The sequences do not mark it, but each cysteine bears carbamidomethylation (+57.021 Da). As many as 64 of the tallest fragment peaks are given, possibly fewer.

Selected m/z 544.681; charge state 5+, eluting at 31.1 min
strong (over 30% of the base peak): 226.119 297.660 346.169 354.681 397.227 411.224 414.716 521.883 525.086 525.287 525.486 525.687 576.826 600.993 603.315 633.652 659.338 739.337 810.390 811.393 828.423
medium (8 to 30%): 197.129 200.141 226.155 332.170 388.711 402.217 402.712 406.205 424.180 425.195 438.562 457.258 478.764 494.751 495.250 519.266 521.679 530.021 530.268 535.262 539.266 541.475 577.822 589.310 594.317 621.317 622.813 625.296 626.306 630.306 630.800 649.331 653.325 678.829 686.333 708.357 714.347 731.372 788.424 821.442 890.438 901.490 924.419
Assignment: GRKDHNIPQES(ph)PKPVKPQGELER - 0.90
Mods: phosphorylation on S11; Matched intensity: 58%; Cleavages seen: 9 of 22; Protein match: Myosin-10 (Myh10, Q5SV64); Residues: 204-226; Organism: Mus musculus; Measured neutral mass: 2718.369 Da
Peak identities: 197.129 -> int PV, 226.119 -> int PQ, 226.155 -> int PK, 297.660 -> b5++, 346.169 -> b6-NH3++, 354.681 -> b6++, 402.217 -> b7-H2O++, 402.712 -> b7-NH3++, 406.205 -> y7-NH3++, 411.224 -> b7++, 414.716 -> y7++, 457.258 -> b4, 478.764 -> y8++, 525.086 -> precursor-H3PO4^5, 525.287 -> precursor-H3PO4^5 isotope, 525.486 -> precursor-H3PO4^5 2nd isotope, 525.687 -> precursor-H3PO4^5 3rd isotope, 576.826 -> y10++, 594.317 -> b5, 603.315 -> y5, 622.813 -> b11-H3PO4++, 633.652 -> y16+++, 708.357 -> b6, 714.347 -> y6-NH3, 731.372 -> y6, 788.424 -> y14-H3PO4++, 811.393 -> y7-NH3, 821.442 -> b7, 828.423 -> y7

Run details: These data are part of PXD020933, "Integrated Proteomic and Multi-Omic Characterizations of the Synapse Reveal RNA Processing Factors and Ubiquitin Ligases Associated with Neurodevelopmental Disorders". Organisms in this study: Homo sapiens and Mus musculus. Peptides were produced with trypsin as the protease. The mass spectrometer used was Q Exactive, with HCD as the fragmentation method.